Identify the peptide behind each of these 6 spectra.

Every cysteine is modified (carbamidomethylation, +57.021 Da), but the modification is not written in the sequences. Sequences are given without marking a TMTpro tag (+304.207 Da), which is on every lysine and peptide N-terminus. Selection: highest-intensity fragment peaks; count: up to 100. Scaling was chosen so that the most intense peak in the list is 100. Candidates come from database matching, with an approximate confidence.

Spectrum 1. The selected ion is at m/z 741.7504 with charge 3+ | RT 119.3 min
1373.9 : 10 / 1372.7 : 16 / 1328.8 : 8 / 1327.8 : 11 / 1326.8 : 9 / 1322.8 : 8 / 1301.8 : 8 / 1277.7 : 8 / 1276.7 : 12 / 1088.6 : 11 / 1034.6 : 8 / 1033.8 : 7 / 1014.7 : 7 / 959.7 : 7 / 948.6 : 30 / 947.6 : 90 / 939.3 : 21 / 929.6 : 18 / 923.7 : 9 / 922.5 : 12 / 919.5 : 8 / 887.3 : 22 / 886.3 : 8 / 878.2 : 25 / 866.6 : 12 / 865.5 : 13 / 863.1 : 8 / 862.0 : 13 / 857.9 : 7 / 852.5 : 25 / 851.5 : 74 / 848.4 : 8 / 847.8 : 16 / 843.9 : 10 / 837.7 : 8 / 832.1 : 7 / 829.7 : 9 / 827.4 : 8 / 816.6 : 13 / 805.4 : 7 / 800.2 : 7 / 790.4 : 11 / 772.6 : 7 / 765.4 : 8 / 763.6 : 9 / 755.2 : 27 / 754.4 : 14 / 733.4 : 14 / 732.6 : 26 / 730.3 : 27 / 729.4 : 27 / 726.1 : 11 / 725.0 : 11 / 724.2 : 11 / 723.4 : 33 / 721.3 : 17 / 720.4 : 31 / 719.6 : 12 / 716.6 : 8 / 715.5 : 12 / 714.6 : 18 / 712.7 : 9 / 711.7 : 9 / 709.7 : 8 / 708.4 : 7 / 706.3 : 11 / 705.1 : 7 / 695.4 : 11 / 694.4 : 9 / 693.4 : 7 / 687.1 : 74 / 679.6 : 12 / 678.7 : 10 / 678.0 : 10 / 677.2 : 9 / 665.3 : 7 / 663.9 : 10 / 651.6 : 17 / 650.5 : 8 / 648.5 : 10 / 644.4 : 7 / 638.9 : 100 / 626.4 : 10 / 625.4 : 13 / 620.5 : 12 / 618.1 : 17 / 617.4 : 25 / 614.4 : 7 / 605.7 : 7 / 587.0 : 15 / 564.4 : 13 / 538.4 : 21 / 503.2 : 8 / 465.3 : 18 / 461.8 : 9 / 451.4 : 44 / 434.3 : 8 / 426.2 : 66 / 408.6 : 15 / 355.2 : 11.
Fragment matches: 451.4 = y1 +K | 538.4 = y2 +S | 625.4 = y3 +S | 754.4 = y4 +E | 851.5 = y5 +P | 426.2 = y5^2 | 922.5 = y6 +A | 1276.7 = y10 | 638.9 = y10^2 | 695.4 = y11^2 +I | 648.5 = b3 +TIE | 947.6 = b6 +VSI | 587.0 = b9^2 +PGA | 1301.8 = b10 +E | 651.6 = b10^2 | 1372.7 = b11 +A | 687.1 = b11^2 | 800.2 = b13^2 +PE | 887.3 = b15^2 +SS | 434.3 = y1-NH3 | 1034.6 = y7-NH3 | 729.4 = b4-H2O | 816.6 = b5-H2O | 929.6 = b6-H2O | 620.5 = a3 | 852.5 = y5 isotope | 948.6 = b6 isotope | 1277.7 = y10 isotope | 1373.9 = b11 isotope
Matches:
1. TIEVSIPGAEAPESSK: 0.99
Monoisotopic mass: 2222.2291 Da | Bonds covered: 10 of 15 | From protein: Spindle and centriole-associated protein 1 (SPICE1, Q8N0Z3) | Protein's organism: Homo sapiens

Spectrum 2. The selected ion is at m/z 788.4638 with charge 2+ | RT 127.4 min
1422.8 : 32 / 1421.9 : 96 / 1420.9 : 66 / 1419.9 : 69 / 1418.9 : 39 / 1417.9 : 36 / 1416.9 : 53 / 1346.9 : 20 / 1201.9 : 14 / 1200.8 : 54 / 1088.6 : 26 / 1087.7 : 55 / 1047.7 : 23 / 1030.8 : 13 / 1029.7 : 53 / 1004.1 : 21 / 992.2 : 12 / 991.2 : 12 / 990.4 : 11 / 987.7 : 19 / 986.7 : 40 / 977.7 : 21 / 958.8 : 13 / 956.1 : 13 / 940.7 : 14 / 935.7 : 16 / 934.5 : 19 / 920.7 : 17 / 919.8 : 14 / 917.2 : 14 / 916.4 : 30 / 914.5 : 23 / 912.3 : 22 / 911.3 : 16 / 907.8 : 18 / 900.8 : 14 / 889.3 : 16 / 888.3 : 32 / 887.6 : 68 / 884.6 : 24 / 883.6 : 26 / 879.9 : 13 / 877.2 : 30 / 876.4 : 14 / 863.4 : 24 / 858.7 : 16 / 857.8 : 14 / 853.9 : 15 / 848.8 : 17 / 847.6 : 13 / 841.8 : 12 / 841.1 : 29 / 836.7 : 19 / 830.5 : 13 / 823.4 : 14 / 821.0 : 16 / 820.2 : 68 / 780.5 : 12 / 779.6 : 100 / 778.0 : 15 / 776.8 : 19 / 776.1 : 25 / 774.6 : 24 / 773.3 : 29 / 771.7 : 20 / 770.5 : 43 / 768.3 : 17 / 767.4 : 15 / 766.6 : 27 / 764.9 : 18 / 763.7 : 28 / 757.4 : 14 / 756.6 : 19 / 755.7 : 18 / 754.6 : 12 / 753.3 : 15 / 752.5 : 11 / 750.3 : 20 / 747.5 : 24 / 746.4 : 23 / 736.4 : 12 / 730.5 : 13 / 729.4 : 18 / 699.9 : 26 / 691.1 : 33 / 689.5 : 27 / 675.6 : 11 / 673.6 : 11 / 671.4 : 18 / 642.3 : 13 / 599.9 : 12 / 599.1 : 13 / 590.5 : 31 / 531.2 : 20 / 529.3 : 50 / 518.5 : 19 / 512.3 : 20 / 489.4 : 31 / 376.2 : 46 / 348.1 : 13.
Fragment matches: 529.3 = y4 | 642.3 = y5 +I | 729.4 = y6 +S | 830.5 = y7 +T | 887.6 = y8 +G | 986.7 = y9 +V | 1087.7 = y10 +T | 1200.8 = y11 +L | 376.2 = b1 +A | 489.4 = b2 +L | 590.5 = b3 +T | 689.5 = b4 +V | 847.6 = b6 +GT | 1047.7 = b8 +SI | 512.3 = y4-NH3 | 671.4 = b4-H2O | 1029.7 = b8-H2O | 779.6 = p-H2O^2 | 987.7 = y9 isotope | 1030.8 = b8-H2O isotope | 1088.6 = y10 isotope | 1201.9 = y11 isotope
Matches:
1. ALTVGTSIPAWR: 0.99
Monoisotopic mass: 1574.9105 Da | Bonds covered: 8 of 11 | From protein: Protein FAM171A2 (FAM171A2, A8MVW0) | Protein's organism: Homo sapiens

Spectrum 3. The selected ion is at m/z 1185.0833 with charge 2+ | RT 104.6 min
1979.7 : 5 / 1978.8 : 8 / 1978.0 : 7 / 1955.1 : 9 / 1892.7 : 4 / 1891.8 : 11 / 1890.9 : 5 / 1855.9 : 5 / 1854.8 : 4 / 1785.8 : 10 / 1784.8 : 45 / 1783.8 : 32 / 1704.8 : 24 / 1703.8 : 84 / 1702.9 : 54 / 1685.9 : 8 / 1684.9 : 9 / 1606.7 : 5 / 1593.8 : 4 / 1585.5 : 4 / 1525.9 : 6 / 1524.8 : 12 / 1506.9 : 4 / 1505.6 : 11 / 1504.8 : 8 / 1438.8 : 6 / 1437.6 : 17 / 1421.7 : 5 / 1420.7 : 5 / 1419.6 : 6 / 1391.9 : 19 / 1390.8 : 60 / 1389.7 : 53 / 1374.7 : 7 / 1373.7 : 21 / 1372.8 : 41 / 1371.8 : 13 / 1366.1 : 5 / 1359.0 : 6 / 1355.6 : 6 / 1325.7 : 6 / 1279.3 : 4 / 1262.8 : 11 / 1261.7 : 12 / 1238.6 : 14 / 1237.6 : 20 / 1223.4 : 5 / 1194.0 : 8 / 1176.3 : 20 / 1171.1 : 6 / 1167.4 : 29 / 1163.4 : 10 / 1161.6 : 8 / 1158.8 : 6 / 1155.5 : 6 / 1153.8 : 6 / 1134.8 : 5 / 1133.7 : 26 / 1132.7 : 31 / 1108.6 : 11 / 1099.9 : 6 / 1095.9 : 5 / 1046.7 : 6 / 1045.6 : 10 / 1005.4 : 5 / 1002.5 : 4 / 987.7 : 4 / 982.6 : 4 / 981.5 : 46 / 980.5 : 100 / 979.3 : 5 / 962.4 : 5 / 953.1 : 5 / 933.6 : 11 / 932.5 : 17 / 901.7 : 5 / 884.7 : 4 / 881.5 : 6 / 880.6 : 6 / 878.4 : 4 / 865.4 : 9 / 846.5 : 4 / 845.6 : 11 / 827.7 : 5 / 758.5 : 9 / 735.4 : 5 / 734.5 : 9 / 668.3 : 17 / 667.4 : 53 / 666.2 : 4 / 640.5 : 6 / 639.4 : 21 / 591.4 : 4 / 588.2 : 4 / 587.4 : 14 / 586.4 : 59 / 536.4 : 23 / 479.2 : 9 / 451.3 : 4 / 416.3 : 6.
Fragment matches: 416.3 = y3 +LQR | 586.4 = y5 +AV | 758.5 = y7 +GD | 845.6 = y8 +S | 932.5 = y9 +S | 1045.6 = y10 +L | 1132.7 = y11 +S | 1261.7 = y12 +E | 1389.7 = y13 +Q | 1504.8 = y14 +D | 1702.9 = y16 +PT | 1890.9 = y18 +GM | 1978.0 = y19 +S | 479.2 = b2 +SS | 536.4 = b3 +G | 667.4 = b4 +M | 865.4 = b6 +PT | 980.5 = b7 +D | 1108.6 = b8 +Q | 1237.6 = b9 +E | 1437.6 = b11 +SL | 1524.8 = b12 +S | 1783.8 = b15 +SGD | 1854.8 = b16 +A | 1371.8 = y13-H2O | 1684.9 = y16-H2O | 962.4 = b7-H2O | 1593.8 = b13-H2O | 451.3 = a2 | 639.4 = a4 | 1176.3 = p-H2O^2 | 587.4 = y5 isotope | 668.3 = b4 isotope | 846.5 = y8 isotope | 933.6 = y9 isotope | 981.5 = b7 isotope | 1046.7 = y10 isotope | 1133.7 = y11 isotope | 1238.6 = b9 isotope | 1262.8 = y12 isotope | 1438.8 = b11 isotope | 1525.9 = b12 isotope | 1855.9 = b16 isotope | 1978.8 = y19 isotope
Matches:
1. SSGMPTDQESLSSGDAVLQR: 0.99
Monoisotopic mass: 2368.1501 Da | Bonds covered: 15 of 19 | From protein: A-kinase anchor protein 13 (AKAP13, Q12802) | Protein's organism: Homo sapiens

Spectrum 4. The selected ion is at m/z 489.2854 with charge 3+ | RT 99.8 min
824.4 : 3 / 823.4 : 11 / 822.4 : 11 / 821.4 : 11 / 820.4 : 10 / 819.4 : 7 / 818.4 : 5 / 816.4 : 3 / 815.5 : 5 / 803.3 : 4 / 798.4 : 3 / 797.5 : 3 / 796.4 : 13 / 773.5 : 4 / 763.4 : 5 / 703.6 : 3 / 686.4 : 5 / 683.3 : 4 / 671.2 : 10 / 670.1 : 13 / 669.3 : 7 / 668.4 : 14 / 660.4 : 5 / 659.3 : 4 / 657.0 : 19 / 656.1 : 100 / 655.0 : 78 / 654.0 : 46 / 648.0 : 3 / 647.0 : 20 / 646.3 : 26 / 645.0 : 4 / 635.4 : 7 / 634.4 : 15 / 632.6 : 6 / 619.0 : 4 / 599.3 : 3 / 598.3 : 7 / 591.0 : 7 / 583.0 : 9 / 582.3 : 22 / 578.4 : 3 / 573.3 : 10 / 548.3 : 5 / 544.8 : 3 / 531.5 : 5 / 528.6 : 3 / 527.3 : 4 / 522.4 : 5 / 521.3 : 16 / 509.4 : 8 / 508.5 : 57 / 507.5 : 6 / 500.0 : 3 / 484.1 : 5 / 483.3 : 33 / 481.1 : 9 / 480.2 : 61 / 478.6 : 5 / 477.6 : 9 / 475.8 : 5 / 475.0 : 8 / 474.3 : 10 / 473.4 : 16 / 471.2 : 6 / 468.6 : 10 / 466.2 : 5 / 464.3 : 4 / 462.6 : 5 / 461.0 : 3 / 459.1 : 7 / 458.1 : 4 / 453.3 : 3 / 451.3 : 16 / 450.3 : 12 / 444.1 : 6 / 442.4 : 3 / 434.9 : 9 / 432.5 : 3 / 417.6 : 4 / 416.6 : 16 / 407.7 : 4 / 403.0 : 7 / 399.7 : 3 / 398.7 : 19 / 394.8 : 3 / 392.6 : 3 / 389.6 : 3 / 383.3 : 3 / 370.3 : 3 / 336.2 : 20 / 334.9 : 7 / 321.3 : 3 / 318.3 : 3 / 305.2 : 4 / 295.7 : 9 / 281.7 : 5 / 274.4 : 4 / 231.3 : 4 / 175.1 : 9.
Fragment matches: 175.1 = y1 +R | 450.3 = y3 +FQ | 521.3 = y4 +A | 634.4 = y5 +L | 763.4 = y6 +E | 295.7 = b2^2 +RE | 703.6 = b3 +L | 473.4 = b5^2 +EL | 508.5 = b6^2 +A | 582.3 = b7^2 +F | 646.3 = b8^2 +Q | 573.3 = b2-NH3 or b7-H2O^2 | 483.3 = p-H2O^3 | 522.4 = y4 isotope | 635.4 = y5 isotope
Matches:
1. RELELAFQR: 0.99
Monoisotopic mass: 1464.8374 Da | Bonds covered: 7 of 8 | From protein: Ankyrin repeat domain-containing protein 26 (ANKRD26, Q9UPS8) | Protein's organism: Homo sapiens

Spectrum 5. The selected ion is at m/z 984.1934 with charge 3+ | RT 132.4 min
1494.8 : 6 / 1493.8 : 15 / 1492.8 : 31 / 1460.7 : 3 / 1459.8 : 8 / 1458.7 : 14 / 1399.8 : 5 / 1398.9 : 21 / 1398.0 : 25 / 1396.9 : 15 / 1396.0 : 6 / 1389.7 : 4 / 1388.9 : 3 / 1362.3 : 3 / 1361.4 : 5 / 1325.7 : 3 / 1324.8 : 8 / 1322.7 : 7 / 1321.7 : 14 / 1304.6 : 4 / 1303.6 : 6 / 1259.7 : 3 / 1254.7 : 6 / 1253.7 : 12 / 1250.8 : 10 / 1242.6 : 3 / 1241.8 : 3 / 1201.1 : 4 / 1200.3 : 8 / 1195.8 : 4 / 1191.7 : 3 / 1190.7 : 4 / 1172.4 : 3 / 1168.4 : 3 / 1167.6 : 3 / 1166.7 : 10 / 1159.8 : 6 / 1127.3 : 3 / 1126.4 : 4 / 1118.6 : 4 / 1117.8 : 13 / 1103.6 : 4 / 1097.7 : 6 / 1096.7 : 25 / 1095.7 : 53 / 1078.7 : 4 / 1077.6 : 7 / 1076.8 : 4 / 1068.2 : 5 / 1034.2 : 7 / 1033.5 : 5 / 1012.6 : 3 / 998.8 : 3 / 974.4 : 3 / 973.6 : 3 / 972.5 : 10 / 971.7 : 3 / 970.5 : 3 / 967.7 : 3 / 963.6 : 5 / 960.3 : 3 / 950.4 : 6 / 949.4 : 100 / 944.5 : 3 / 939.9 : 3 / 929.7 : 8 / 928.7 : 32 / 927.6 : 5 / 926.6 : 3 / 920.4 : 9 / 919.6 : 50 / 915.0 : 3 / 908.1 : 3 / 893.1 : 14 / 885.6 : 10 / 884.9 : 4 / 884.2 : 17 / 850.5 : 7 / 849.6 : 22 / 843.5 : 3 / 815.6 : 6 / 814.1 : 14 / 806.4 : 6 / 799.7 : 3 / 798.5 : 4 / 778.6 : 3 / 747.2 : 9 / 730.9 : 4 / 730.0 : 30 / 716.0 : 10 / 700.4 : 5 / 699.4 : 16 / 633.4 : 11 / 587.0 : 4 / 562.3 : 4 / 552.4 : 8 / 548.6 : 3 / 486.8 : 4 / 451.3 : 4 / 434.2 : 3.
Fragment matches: 451.3 = y1 +K | 552.4 = y2 +T | 699.4 = y3 +F | 798.5 = y4 +V | 885.6 = y5 +S | 1095.7 = y7 +PL | 1166.7 = y8 +A | 1253.7 = y9 +S | 1324.8 = y10 +A | 1492.8 = y12 +PA | 747.2 = y12^2 | 1159.8 = y19^2 | 434.2 = b1 +E | 562.3 = b2 +Q | 633.4 = b3 +A | 843.5 = b5 +PL | 972.5 = b6 +E | 1103.6 = b7 +M | 1190.7 = b8 +S | 1321.7 = b9 +M | 1458.7 = b10 +H | 730.0 = b10^2 | 814.1 = b12^2 +PA | 849.6 = b13^2 +A | 893.1 = b14^2 +S | 928.7 = b15^2 +A | 1033.5 = b17^2 +PL | 1250.8 = b21^2 | 1303.6 = b9-H2O | 884.2 = b14-H2O^2 | 919.6 = b15-H2O^2 | 1117.8 = b19-H2O^2 | 700.4 = y3 isotope | 799.7 = y4 isotope | 973.6 = b6 isotope | 1096.7 = y7 isotope | 1167.6 = y8 isotope | 1191.7 = b8 isotope | 1254.7 = y9 isotope | 1322.7 = b9 isotope | 1325.7 = y10 isotope | 1459.8 = b10 isotope | 1493.8 = y12 isotope
Matches:
1. EQAPLEMSMHPAASAPLSVFTK: 0.99
Monoisotopic mass: 2949.5589 Da | Bonds covered: 18 of 21 | From protein: Transcription initiation factor TFIID subunit 2 (TAF2, Q6P1X5) | Protein's organism: Homo sapiens

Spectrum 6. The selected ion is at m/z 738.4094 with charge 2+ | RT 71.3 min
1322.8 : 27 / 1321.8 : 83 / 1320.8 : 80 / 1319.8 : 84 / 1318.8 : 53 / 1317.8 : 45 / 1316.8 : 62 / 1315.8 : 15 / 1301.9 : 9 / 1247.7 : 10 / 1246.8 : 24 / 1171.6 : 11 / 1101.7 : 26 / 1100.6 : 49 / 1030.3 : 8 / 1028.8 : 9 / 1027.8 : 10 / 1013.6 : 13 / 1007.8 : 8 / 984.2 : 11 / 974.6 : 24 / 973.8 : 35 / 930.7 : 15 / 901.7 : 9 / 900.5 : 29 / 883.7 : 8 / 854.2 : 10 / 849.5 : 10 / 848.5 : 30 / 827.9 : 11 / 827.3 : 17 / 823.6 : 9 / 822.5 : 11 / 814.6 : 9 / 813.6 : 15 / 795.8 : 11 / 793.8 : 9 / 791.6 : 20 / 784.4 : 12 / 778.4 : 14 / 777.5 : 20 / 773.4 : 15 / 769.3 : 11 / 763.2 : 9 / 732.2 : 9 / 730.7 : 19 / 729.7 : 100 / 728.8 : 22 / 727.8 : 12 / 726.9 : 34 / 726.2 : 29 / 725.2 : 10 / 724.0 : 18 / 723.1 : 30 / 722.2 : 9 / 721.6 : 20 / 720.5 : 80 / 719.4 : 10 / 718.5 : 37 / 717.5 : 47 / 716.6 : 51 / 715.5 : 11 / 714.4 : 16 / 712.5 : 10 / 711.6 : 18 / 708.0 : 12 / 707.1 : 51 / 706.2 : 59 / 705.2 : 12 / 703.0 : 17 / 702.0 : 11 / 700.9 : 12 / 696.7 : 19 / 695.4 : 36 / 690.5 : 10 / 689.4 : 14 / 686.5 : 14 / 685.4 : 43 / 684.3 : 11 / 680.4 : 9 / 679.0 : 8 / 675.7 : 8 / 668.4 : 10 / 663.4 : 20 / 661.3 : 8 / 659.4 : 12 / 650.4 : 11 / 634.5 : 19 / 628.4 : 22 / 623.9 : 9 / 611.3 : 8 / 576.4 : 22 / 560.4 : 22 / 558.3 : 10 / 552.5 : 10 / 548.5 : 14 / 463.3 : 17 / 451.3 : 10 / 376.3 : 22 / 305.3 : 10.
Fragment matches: 628.4 = y6 | 685.4 = y7 +G | 813.6 = y8 +Q | 900.5 = y9 +S | 1013.6 = y10 +I | 1100.6 = y11 +S | 376.3 = b1 +A | 463.3 = b2 +S | 576.4 = b3 +I | 663.4 = b4 +S | 791.6 = b5 +Q | 848.5 = b6 +G | 1301.9 = b11 | 611.3 = y6-NH3 | 558.3 = b3-H2O | 773.4 = b5-H2O | 548.5 = a3 | 729.7 = p-H2O^2 | 686.5 = y7 isotope | 814.6 = y8 isotope | 849.5 = b6 isotope | 901.7 = y9 isotope | 1101.7 = y11 isotope
Matches:
1. ASISQGPPTASR: 0.99
Monoisotopic mass: 1474.8064 Da | Bonds covered: 7 of 11 | From protein: Dedicator of cytokinesis protein 6 (DOCK6, Q96HP0) | Protein's organism: Homo sapiens

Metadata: In terms of species, the sample is from Homo sapiens. Conditions of this sample: strain: HEK293A; material: cells; extract: streptavidin pulldown of biotinylated proteins; multiplexed conditions: Galphaq(Q209L)-TurboID, Galphaq(wild type)-TurboID, TurboID-CaaX control. Proteolysis: trypsin. Mass spectrometer: Orbitrap Fusion. Fragmentation method: CID. Fragment tolerance: 0.5 m/z.